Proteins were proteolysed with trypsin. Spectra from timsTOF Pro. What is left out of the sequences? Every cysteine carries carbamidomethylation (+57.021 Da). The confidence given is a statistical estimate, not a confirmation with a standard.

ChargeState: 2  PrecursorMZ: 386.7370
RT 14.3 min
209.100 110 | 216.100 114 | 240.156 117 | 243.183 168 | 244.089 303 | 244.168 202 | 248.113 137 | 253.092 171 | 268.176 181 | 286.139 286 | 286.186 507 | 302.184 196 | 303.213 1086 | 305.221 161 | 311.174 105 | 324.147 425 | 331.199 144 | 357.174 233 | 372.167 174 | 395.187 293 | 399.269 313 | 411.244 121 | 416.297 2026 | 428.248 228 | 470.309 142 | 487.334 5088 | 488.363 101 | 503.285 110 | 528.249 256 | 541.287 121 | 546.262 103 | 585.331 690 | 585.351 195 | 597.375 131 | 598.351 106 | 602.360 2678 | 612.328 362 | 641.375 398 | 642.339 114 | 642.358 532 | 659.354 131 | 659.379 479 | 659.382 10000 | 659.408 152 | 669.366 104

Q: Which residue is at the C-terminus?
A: Arginine, R.

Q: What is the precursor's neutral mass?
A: Applying (m/z − 1.00728) × 2 yields 771.459 Da.

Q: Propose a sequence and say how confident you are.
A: IGDAIKR (99%)

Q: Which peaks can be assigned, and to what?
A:
303.21  y2
416.30  y3
487.33  y4
244.17  y4^2
602.36  y5
659.38  y6
286.14  b3
357.17  b4
598.35  b6
286.19  y2-17
399.27  y3-17
470.31  y4-17
585.33  y5-17
641.38  y6-18
642.36  y6-17
428.25  int DAIK

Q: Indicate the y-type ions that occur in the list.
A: y2, y3, y4, y5 and y6.

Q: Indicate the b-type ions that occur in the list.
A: b3, b4 and b6.

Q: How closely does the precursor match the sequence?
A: Theory gives m/z 386.7374; the error is then -1.1 ppm.